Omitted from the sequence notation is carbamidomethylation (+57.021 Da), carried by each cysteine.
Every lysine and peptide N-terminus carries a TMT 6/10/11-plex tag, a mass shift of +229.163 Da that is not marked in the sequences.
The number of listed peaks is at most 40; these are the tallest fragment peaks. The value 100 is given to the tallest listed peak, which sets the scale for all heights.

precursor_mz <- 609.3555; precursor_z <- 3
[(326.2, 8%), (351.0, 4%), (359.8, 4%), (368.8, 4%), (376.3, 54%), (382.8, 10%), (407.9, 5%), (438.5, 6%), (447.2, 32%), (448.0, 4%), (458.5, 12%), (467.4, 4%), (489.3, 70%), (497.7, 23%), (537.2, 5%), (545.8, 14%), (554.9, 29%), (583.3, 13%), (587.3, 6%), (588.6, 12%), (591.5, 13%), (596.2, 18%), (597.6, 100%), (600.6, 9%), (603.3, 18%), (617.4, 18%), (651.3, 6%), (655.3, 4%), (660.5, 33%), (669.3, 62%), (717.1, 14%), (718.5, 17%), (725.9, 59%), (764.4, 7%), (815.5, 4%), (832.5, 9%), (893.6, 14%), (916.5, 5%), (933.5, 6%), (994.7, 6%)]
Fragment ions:
326.2	b4(2+)
359.8	y4(2+)
376.3	y1
382.8	b5(2+)
447.2	b6(2+)
458.5	y6-18(2+)
467.4	y6(2+)
489.3	y2
497.7	b7(2+)
545.8	b8-18(2+)
554.9	b8(2+)
588.6	y8(2+)
603.3	p-18(3+)
617.4	y3
651.3	b4
660.5	b10-18(2+)
669.3	b10(2+)
717.1	b11-18(2+)
718.5	y4
725.9	b11(2+)
764.4	b5
815.5	y5-17
832.5	y5
893.6	b6
916.5	y6-17
933.5	y6
994.7	b7
Candidates:
1. AHVNIETNTQLK 99%
Molecular formula: C74[13C]8H138N20[15N]2O24
Calculated mass: 1825.0463 Da
Bond coverage: 8 of 11
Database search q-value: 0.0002
Organism: Paratrimastix pyriformis
Order not fixed by the main ion series: A1-N4

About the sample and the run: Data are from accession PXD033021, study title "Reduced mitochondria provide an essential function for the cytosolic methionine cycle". The origin of the sample is Paratrimastix pyriformis. The digestion used trypsin. MS instrument: Orbitrap Fusion | fragmentation: CID. MS2 resolution: low (0.5 m/z tolerance).